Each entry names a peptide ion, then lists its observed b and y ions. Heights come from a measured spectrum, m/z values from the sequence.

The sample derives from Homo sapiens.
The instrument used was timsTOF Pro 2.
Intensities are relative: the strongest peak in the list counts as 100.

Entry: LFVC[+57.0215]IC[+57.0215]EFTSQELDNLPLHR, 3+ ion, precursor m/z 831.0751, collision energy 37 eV
BEGIN PEAKS
productMz=261.160 | ab=69 | id=b2
productMz=312.178 | ab=21 | id=y2
productMz=360.228 | ab=25 | id=b3
productMz=425.262 | ab=28 | id=y3
productMz=489.280 | ab=19 | id=y8^2+
productMz=520.259 | ab=25 | id=b4
productMz=522.315 | ab=100 | id=y4
productMz=749.442 | ab=25 | id=y6
productMz=785.405 | ab=44 | id=y13^2+
productMz=793.374 | ab=8 | id=b6
productMz=849.926 | ab=71 | id=y14^2+
productMz=864.469 | ab=28 | id=y7
productMz=922.416 | ab=19 | id=b7
productMz=929.941 | ab=15 | id=y15^2+
productMz=977.553 | ab=18 | id=y8
productMz=986.483 | ab=9 | id=y16^2+
productMz=1066.499 | ab=8 | id=y17^2+
productMz=1106.595 | ab=8 | id=y9
productMz=1116.033 | ab=34 | id=y18^2+
productMz=1234.654 | ab=8 | id=y10
productMz=1321.686 | ab=8 | id=y11
productMz=1422.734 | ab=8 | id=y12
END PEAKS

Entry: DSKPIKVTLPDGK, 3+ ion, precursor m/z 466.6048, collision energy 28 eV
BEGIN PEAKS
productMz=204.134 | ab=80 | id=y2
productMz=319.161 | ab=28 | id=y3
productMz=384.734 | ab=65 | id=b7^2+
productMz=416.214 | ab=100 | id=y4
productMz=428.214 | ab=11 | id=b4
productMz=485.800 | ab=76 | id=y9^2+
productMz=491.800 | ab=28 | id=b9^2+
productMz=529.298 | ab=51 | id=y5
productMz=541.298 | ab=78 | id=b5
productMz=630.346 | ab=11 | id=y6
productMz=669.393 | ab=54 | id=b6
productMz=729.414 | ab=11 | id=y7
productMz=857.509 | ab=51 | id=y8
productMz=869.509 | ab=46 | id=b8
productMz=970.593 | ab=23 | id=y9
productMz=1079.646 | ab=22 | id=b10
END PEAKS

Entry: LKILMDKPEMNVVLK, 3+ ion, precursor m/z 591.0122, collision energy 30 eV
BEGIN PEAKS
productMz=260.197 | ab=23 | id=y2
productMz=355.270 | ab=9 | id=b3
productMz=359.265 | ab=9 | id=y3
productMz=458.334 | ab=37 | id=y4
productMz=465.260 | ab=100 | id=y8^2+
productMz=529.307 | ab=54 | id=y9^2+
productMz=572.377 | ab=21 | id=y5
productMz=586.821 | ab=19 | id=y10^2+
productMz=599.395 | ab=44 | id=b5
productMz=600.330 | ab=38 | id=b10^2+
productMz=652.341 | ab=57 | id=y11^2+
productMz=657.351 | ab=65 | id=b11^2+
productMz=703.417 | ab=79 | id=y6
productMz=708.883 | ab=28 | id=y12^2+
productMz=765.425 | ab=21 | id=y13^2+
productMz=929.512 | ab=9 | id=y8
productMz=1172.634 | ab=45 | id=y10
END PEAKS

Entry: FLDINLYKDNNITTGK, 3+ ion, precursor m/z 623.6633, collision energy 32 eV
BEGIN PEAKS
productMz=261.160 | ab=51 | id=b2
productMz=376.187 | ab=56 | id=b3
productMz=690.859 | ab=91 | id=y12^2+
productMz=747.400 | ab=18 | id=y7
productMz=804.915 | ab=85 | id=y14^2+
productMz=861.457 | ab=22 | id=y15^2+
productMz=990.521 | ab=100 | id=y9
productMz=1266.669 | ab=73 | id=y11
END PEAKS

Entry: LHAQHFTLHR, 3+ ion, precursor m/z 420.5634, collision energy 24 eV
BEGIN PEAKS
productMz=294.156 | ab=84 | id=b5^2+
productMz=312.178 | ab=22 | id=y2
productMz=322.187 | ab=16 | id=b3
productMz=405.722 | ab=100 | id=y6^2+
productMz=425.262 | ab=43 | id=y3
productMz=505.270 | ab=32 | id=y8^2+
productMz=526.310 | ab=51 | id=y4
productMz=573.799 | ab=34 | id=y9^2+
productMz=587.305 | ab=31 | id=b5
productMz=673.378 | ab=73 | id=y5
productMz=810.437 | ab=21 | id=y6
productMz=835.421 | ab=45 | id=b7
productMz=1009.533 | ab=8 | id=y8
END PEAKS